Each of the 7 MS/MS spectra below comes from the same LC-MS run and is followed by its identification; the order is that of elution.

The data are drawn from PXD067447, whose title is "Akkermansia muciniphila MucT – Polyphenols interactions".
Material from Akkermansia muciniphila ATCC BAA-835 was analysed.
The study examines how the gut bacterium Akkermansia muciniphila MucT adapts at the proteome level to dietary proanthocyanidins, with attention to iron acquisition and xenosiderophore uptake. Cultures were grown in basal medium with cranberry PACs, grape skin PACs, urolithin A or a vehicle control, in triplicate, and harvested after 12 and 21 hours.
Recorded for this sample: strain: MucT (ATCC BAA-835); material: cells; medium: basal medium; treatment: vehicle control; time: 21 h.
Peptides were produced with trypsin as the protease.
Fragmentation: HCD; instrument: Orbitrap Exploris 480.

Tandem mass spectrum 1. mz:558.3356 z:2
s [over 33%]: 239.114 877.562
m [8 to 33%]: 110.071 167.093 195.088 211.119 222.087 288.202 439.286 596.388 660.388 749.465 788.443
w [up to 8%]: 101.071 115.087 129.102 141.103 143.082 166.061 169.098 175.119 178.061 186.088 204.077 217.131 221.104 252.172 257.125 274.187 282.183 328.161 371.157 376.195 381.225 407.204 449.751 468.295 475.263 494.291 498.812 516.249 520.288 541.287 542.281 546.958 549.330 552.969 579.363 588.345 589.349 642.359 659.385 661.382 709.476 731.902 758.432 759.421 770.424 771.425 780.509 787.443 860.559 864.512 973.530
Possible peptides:
1) THPALPPVRK [90%]
Source protein: Uncharacterized protein (Amuc_0122, B2ULS3)
Fragment matches: 877.562 y8; 239.114 b2; 596.388 y5; 439.286 y8^2; 110.071 immonium H; 211.119 a2; 129.102 y1-18; 169.098 internal PA; 709.476 y6; 780.509 y7; 282.183 internal PAL; 407.204 b4; 579.363 y5-17; 221.104 b2-18; 520.288 b5; 141.103 internal PA-28; 549.330 parent-18^2
Likely co-fragmented peptide: AAGQQAIVSNR (2+, m/z 557.80): 143.082 b2; 175.119 y1; 328.161 b4; 376.195 y3; 475.263 y4; 588.345 y5; 659.385 y6; 787.443 y7

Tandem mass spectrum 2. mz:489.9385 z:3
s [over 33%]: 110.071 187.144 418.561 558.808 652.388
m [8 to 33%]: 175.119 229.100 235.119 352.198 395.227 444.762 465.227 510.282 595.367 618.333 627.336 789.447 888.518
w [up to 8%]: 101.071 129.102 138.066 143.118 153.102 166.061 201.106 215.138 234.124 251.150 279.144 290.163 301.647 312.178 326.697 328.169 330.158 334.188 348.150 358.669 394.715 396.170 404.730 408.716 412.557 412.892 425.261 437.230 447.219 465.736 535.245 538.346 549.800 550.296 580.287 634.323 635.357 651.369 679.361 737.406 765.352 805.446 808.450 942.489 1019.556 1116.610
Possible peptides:
1) TLHPMVHGGLLHR [99%]
Source protein: Bifunctional purine biosynthesis protein PurH (purH, B2URE6)
Fragment matches: 110.071 immonium H; 558.808 y10^2; 652.388 y6; 187.144 a2; 418.561 y11^3; 789.447 y7; 352.198 b3; 395.227 y7^2; 229.100 internal PM; 175.119 y1; 627.336 y11^2; 888.518 y8; 444.762 y8^2; 595.367 y5; 465.227 internal HPMV; 235.119 internal HP; 510.282 y9^2; 679.361 b6; 1019.556 y9; 425.261 y3; 201.106 internal PM-28; 328.169 internal PMV; 215.138 b2; 334.188 b3-18; 312.178 y2; 251.150 internal LH; 1116.610 y10; 580.287 b5; 550.296 y10-17^2; 635.357 y6-17; 326.697 y6^2; 538.346 y4; 408.716 b7^2; 465.736 b9^2; 651.369 a6

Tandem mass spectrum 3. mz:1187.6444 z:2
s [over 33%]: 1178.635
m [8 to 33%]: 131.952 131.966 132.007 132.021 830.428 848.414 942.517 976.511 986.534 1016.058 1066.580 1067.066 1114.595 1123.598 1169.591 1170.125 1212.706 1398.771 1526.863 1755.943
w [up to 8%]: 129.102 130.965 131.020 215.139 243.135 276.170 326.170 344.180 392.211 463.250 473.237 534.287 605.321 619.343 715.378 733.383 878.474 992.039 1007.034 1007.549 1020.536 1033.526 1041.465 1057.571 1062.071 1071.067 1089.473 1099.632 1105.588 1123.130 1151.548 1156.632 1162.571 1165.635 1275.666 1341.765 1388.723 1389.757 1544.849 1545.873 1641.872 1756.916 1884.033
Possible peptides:
1) EITFKNDKGEIIRPQAAAGTSK [95%]
Source protein: Glycoside hydrolase family 2 sugar binding (Amuc_0290, B2UMS6)
Fragment matches: 1178.635 parent-18^2; 848.414 b7; 1526.863 y15; 1066.580 y20^2; 830.428 y9; 1398.771 y14; 1114.595 b21^2; 1016.058 y19^2; 942.517 y18^2; 1755.943 y17; 986.534 y10; 1212.706 y12; 976.511 b8; 129.102 y1-18; 1071.067 b20^2; 463.250 y5; 1641.872 b14; 1123.130 y21^2; 326.170 b3-18; 1544.849 b13; 1388.723 b12; 473.237 b4-18; 1162.571 b10; 733.383 b6; 1099.632 y11; 276.170 internal FK; 344.180 b3; 392.211 y4; 992.039 b18^2; 878.474 y17^2; 1105.588 b21-18^2; 1341.765 y13; 1275.666 b11; 1057.571 y20-18^2; 605.321 y7; 534.287 y6; 1062.071 b20-18^2; 619.343 b5; 1007.549 y19-17^2; 715.378 b6-18; 1033.526 b9; 243.135 b2; 1020.536 b19^2; 215.139 a2; 1007.034 y19-18^2; 1884.033 y18

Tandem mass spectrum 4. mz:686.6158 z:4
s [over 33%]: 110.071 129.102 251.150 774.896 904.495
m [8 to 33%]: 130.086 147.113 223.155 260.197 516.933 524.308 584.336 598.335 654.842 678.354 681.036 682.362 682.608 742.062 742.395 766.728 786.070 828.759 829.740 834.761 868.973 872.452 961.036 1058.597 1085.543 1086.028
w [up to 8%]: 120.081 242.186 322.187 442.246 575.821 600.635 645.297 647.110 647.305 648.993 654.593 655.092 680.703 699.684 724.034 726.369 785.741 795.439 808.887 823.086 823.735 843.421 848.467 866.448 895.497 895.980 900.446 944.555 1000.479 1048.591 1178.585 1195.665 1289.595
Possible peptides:
1) KLGFKGLAENHPAYERGNIQMELK [99%]
Source protein: Transcriptional regulator, MarR family with acetyltransferase activity (Amuc_0834, B2UQD2)
Fragment matches: 774.896 y13^2; 129.102 y1-18; 110.071 immonium H; 682.608 parent-17^4+i; 682.362 parent-17^4; 828.759 b22^3; 598.335 b11^2; 260.197 y2; 834.761 y22^3; 147.113 y1; 872.452 y23^3; 742.395 b20^3+i; 516.933 y13^3; 1085.543 y19^2; 786.070 b21^3+i; 1058.597 b10; 130.086 y1-17; 654.842 y23^4+i; 766.728 y20^3; 742.062 b20^3; 600.635 y15^3; 242.186 b2; 866.448 b23^3; 724.034 y19^3; 655.092 y23^4+2i; 944.555 b9; 1000.479 y17^2; 654.593 y23^4; 1195.665 b11; 843.421 y14^2; 726.369 y12^2; 785.741 b21^3; 120.081 immonium F; 900.446 y15^2

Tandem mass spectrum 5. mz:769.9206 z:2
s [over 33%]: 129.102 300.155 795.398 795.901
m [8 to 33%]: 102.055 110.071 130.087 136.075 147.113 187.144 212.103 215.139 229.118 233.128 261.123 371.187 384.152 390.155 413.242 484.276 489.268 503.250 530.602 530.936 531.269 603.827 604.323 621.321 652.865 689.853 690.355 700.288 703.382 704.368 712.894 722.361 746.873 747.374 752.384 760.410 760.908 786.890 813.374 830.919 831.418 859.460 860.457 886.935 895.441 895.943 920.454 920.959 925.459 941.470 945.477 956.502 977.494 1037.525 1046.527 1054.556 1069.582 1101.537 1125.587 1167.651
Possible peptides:
1) IADLALKLAEEHTN via the M+1 peak [90%]
Fragment matches: 300.155 b3; 760.908 parent-17^2; 484.276 b5; 110.071 immonium H; 760.410 parent-18^2; 941.470 y8; 813.374 y7; 1054.556 y9; 703.382 b13^2; 102.055 immonium E; 652.865 b12^2; 413.242 b4; 700.288 y6; 1125.587 y10; 1167.651 b11; 1037.525 y9-17; 704.368 y13-17^2

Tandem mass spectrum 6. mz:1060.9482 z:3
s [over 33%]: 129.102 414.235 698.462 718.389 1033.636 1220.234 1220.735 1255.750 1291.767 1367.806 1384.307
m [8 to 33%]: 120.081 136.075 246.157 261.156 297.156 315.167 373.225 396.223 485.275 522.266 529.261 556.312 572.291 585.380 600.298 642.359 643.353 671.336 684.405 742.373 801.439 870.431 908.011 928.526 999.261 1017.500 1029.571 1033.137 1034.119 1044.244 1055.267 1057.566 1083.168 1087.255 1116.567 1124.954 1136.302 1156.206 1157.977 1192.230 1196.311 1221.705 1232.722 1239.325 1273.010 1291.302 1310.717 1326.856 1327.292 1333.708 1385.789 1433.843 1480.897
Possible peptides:
1) DAKVDAAAGAFVPFKLVLPLKTPIPVNFNK [99%]
Source protein: Cell division protein FtsA (Amuc_1101, B2UR42)
Fragment matches: 129.102 y1-18; 1367.806 y12; 1220.735 y22^2+i; 718.389 y6; 414.235 b4; 698.462 internal PFKLVL; 1033.636 y18^2+i; 1384.307 y26^2; 1255.750 y23^2; 1220.234 y22^2; 928.526 y8; 1116.567 b12; 529.261 b5; 671.336 b7; 742.373 b8; 1033.137 y18^2; 315.167 b3; 1029.571 y9; 600.298 b6; 373.225 internal PFK; 1433.843 y27^2; 1480.897 y13; 1017.500 b11; 1055.267 parent-17^3; 870.431 b10; 684.405 y12^2; 396.223 b4-18; 297.156 b3-18; 120.081 immonium F; 1156.206 y20^2; 585.380 internal PFKLV; 801.439 b16^2; 522.266 y4; 261.156 y2

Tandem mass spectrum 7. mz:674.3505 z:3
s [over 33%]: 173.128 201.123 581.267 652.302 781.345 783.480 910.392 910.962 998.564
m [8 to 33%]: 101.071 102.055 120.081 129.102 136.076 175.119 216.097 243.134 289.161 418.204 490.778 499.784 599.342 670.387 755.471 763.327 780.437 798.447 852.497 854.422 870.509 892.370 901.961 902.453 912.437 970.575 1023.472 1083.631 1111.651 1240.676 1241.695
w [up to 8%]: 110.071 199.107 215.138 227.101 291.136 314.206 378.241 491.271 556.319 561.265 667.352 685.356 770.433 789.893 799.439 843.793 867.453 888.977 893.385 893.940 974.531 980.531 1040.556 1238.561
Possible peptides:
1) SILERALSQLEEAYENR [99%]
Source protein: cysteine-S-conjugate beta-lyase (Amuc_2102, B2UPN3)
Fragment matches: 173.128 a2; 781.345 y6; 910.962 y15^2; 998.564 b9; 910.392 y7; 652.302 y5; 581.267 y4; 201.123 b2; 783.480 b7; 1023.472 y8; 418.204 y3; 902.453 y15-17^2; 289.161 y2; 1111.651 b10; 854.422 y14^2; 870.509 b8; 136.076 immonium Y; 670.387 b6; 102.055 immonium E; 175.119 y1; 901.961 y15-18^2; 216.097 internal SQ; 243.134 internal LE; 101.071 immonium Q; 763.327 y6-18; 490.778 b9-18^2; 892.370 y7-18; 1240.676 b11; 852.497 b8-18; 599.342 b5; 499.784 b9^2; 755.471 a7; 556.319 b10^2; 215.138 internal LE-28; 491.271 b9-17^2; 789.893 y13^2; 314.206 b3; 291.136 y4^2; 1238.561 y10